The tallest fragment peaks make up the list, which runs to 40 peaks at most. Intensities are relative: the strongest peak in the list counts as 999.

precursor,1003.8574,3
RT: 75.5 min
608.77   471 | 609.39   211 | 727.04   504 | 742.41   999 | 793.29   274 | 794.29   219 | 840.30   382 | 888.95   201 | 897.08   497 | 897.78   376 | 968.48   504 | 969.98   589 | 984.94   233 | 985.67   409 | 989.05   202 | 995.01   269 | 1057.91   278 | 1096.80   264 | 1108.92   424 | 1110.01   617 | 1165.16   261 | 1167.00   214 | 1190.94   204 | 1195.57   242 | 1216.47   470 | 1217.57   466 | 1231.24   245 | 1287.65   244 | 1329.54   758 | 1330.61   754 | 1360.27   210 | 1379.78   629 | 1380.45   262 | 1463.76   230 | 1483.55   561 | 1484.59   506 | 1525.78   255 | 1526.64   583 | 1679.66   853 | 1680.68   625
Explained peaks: b12 2+ = 609.39, y8 = 727.04, y15 2+ = 742.41, b8 = 793.29, y17 2+ = 840.30, y18 2+ = 897.08, y22 2+ = 1108.92, y23 2+ = 1167.00, y24 2+ = 1195.57, y26 2+ = 1287.65, y28 2+ = 1379.78, y15 = 1483.55, y15 M+1 = 1484.59, b15 = 1526.64, y17 = 1679.66, y17 M+1 = 1680.68
Possible peptides:
  HIADLAGN[+0.9840]PDLVLPVPAFNVIN[+0.9840]GGSHAGNK (prob. 60%)
  HIADLAGNPDLVLPVPAFN[+0.9840]VINGGSHAGNK isolated at M+1 (prob. 15%)
  HIADLAGN[+0.9840]PDLVLPVPAFN[+0.9840]VINGGSHAGNK (prob. 10%)
Observed mass: 3008.550 Da

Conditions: Digestion of the proteins employed trypsin. Ions fragmented via CID. Low-resolution MS/MS; allow 0.5 m/z on fragment masses.